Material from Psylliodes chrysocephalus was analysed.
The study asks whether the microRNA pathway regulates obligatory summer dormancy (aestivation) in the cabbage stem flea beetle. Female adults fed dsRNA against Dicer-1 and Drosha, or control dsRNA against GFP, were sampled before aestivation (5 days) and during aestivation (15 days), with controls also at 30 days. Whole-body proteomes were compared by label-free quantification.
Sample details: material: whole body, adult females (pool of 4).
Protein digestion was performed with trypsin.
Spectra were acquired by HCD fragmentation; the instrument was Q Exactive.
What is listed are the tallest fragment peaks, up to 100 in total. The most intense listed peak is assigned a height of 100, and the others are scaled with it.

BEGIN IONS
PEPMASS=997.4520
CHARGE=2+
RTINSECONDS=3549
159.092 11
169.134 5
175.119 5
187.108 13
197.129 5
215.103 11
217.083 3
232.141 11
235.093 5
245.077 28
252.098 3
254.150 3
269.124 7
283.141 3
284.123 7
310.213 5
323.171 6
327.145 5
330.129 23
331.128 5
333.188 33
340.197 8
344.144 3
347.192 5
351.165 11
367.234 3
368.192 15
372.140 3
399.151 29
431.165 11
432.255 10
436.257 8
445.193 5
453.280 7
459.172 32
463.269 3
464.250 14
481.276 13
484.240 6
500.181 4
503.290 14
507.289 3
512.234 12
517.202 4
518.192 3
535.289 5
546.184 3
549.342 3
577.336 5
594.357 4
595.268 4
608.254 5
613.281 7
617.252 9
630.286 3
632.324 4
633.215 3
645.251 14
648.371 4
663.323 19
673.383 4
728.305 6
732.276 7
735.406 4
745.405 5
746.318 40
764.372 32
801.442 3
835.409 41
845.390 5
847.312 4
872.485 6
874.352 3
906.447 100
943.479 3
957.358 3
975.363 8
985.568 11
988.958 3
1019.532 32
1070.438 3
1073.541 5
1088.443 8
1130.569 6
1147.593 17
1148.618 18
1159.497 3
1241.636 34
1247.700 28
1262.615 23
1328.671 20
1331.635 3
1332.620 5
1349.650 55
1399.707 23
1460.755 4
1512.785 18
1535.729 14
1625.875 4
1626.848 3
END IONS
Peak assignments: [(159.092, "imm(W)"), (175.119, "y1"), (187.108, "a2"), (215.103, "b2"), (217.083, "int(DE-CO)"), (232.141, "y2"), (245.077, "int(DE)"), (330.129, "b3"), (331.128, "int(SDQ)"), (333.188, "y3"), (344.144, "int(VDE)"), (432.255, "y4"), (459.172, "b4"), (503.290, "y5"), (517.202, "int(WSDQ)"), (518.192, "int(DEWS)"), (617.252, "a5"), (645.251, "b5"), (663.323, "y6"), (732.276, "b6"), (764.372, "y7"), (835.409, "y8"), (847.312, "b7"), (906.447, "y9"), (957.358, "b8-H2O"), (975.363, "b8"), (1019.532, "y10"), (1070.438, "b9-H2O"), (1088.443, "b9"), (1130.569, "y11-NH3"), (1147.593, "y11"), (1159.497, "b10"), (1262.615, "y12"), (1331.635, "y13-H2O"), (1332.620, "y13-NH3"), (1349.650, "y13"), (1535.729, "y14")]
Interpretation: DVDEWSDQIAATC[Carbamidomethyl]AVTGR
Assignment confidence: high, 99%
Modified residues: carbamidomethylation on C13
Calculated mass: 1992.8847 Da
Precursor error: +2.4 ppm
Share of listed intensity explained: 54%
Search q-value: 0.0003
From protein: Luciferin 4-monooxygenase (PSYICH_LOCUS7509, A0A9P0CUF8)
Residues: 88-105
Taxon: Psylliodes chrysocephalus
Neutral mass: 1992.889 Da
Probable second peptide in the scan: NGPVIIASPAGGVDIEGVAEK (2+, m/z 997.03): b3 269.124, y3 347.192, b4 368.192, b5 481.276, b6 594.357, y6 632.324, y7 745.405, y11 1073.541, y13 1241.636, y14 1328.671, y15 1399.707, y16 1512.785, y17 1625.875